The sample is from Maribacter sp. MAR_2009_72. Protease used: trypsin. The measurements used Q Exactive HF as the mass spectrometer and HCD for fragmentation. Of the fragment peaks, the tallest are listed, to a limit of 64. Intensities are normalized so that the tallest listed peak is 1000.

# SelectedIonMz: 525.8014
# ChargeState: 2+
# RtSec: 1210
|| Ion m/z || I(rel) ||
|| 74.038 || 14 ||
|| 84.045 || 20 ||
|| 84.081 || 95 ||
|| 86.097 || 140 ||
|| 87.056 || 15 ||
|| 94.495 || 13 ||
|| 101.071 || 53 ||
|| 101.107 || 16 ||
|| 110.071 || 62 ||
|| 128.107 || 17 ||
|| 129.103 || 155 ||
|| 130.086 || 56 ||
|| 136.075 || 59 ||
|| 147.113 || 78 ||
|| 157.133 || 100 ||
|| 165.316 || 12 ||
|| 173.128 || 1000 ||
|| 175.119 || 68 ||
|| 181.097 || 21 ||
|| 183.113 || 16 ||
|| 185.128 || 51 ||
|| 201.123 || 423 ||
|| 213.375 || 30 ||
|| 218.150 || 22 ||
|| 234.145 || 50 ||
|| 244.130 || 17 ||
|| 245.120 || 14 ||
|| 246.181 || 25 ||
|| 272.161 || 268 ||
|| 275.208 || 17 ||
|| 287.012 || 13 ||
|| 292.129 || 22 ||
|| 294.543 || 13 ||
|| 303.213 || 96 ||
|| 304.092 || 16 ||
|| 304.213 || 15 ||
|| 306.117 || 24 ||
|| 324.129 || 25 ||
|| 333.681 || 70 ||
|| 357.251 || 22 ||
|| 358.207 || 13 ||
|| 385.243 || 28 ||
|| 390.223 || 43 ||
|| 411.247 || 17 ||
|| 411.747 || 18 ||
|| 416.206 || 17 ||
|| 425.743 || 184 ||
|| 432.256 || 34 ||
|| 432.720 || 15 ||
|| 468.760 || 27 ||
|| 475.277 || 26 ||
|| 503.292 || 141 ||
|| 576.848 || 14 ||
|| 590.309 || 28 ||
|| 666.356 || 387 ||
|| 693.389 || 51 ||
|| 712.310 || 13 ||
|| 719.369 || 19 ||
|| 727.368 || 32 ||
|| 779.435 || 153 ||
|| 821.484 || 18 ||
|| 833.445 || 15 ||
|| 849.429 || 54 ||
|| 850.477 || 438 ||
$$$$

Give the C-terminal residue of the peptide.
Arginine, i.e. R.

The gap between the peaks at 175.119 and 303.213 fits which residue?
The spacing comes out at 128.094. That corresponds to lysine (K), residue mass 128.095.

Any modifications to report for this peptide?
None to report.

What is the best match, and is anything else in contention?
1. TVAIYAEKR | 99%

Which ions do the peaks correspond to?
- 84.045: immonium E-18
- 84.081: immonium K-17
- 86.097: immonium L/I
- 101.107: immonium K
- 136.075: immonium Y
- 157.133: int(AI-28)
- 173.128: a2
- 175.119: y1
- 183.113: b2-18
- 185.128: int(AI)
- 201.123: b2
- 272.161: b3
- 303.213: y2
- 333.681: y5^2
- 357.251: a4
- 385.243: b4
- 390.223: y6^2
- 425.743: y7^2
- 432.256: y3
- 475.277: y8^2
- 503.292: y4
- 666.356: y5
- 779.435: y6
- 833.445: y7-17
- 850.477: y7

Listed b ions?
b2, b3 and b4.